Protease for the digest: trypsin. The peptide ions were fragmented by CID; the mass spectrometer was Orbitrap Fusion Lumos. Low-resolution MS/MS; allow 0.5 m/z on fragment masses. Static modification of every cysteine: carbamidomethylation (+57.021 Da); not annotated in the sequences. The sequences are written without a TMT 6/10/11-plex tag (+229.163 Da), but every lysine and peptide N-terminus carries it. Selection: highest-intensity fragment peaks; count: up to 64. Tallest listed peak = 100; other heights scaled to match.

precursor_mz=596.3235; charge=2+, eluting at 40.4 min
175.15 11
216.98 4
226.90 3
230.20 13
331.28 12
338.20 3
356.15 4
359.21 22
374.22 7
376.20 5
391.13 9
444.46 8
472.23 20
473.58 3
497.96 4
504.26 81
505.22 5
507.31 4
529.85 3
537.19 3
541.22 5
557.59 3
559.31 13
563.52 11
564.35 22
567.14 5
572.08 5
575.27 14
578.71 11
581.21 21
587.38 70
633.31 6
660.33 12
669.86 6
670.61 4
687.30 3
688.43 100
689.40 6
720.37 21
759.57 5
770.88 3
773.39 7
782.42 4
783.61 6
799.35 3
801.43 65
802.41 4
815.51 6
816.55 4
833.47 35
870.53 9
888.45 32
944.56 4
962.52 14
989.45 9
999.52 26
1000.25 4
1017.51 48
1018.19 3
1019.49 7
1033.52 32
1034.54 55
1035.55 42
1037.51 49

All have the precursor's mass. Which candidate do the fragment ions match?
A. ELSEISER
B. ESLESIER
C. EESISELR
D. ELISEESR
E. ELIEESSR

Option A: ELSEISER. b and y ions with a match: 13 for A, 9 for B, 7 for C, 8 for D and 6 for E.

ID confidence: 99%
Peak labels: {"y1": 175.15, "a1": 331.28, "b1": 359.21, "y3-NH3": 374.22, "y3": 391.13, "b2": 472.23, "y4": 504.26, "y4 M+1": 505.22, "b3-H2O": 541.22, "b3": 559.31, "precursor-H2O²⁺": 587.38, "y5": 633.31, "a4": 660.33, "b4": 688.43, "b4 M+1": 689.40, "y6": 720.37, "b5": 801.43, "b5 M+1": 802.41, "y7-H2O": 815.51, "y7-H2O M+1": 816.55, "y7": 833.47, "b6-H2O": 870.53, "b6": 888.45, "b7-H2O": 999.52, "b7": 1017.51}